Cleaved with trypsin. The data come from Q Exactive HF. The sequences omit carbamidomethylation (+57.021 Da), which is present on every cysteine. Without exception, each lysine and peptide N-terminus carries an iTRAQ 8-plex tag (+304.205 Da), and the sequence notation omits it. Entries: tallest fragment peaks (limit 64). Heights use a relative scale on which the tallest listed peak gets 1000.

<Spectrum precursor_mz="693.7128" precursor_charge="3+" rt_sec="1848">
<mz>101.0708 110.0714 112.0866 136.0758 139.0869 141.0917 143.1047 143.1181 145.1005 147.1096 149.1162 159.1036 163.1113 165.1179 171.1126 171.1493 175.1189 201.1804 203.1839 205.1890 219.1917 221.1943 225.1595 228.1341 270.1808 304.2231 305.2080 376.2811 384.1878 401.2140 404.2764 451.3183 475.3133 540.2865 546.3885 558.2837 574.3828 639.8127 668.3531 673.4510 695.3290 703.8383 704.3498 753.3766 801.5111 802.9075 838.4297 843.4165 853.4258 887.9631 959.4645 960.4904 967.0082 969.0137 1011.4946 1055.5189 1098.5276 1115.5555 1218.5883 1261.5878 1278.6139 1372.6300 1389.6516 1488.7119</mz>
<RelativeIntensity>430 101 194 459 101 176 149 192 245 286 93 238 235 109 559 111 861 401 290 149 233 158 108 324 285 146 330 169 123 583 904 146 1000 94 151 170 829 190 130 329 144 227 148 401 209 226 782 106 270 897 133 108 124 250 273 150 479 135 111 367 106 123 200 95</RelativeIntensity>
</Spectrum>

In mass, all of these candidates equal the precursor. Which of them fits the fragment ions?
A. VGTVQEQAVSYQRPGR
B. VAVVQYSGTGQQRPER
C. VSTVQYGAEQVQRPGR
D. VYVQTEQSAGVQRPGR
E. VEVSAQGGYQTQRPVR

Option B. Ion matches (b and y): 3 for A, 15 for B, 3 for C, 3 for D and 3 for E.

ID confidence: 99%
Peak labels: imm Q (101.0708) | imm R-NH3 (112.0866) | imm Y (136.0758) | int(AV-CO) (143.1181) | int(AV) (171.1126) | y1 (175.1189) | int(VQ) (228.1341) | int(AVV) (270.1808) | a1 (376.2811) | y3-NH3 (384.1878) | y3 (401.2140) | b1 (404.2764) | b2 (475.3133) | y4-NH3 (540.2865) | a3 (546.3885) | y10++ (558.2837) | b3 (574.3828) | y11++ (639.8127) | y5-NH3 (668.3531) | b4 (673.4510) | y12-NH3++ (695.3290) | y12++ (703.8383) | y13++ (753.3766) | b5 (801.5111) | y14++ (802.9075) | y15++ (838.4297) | y7-NH3 (853.4258) | y9-NH3 (1011.4946) | y10-NH3 (1098.5276) | y10 (1115.5555) | y11-NH3 (1261.5878) | y11 (1278.6139) | y12-NH3 (1389.6516) | y13-NH3 (1488.7119)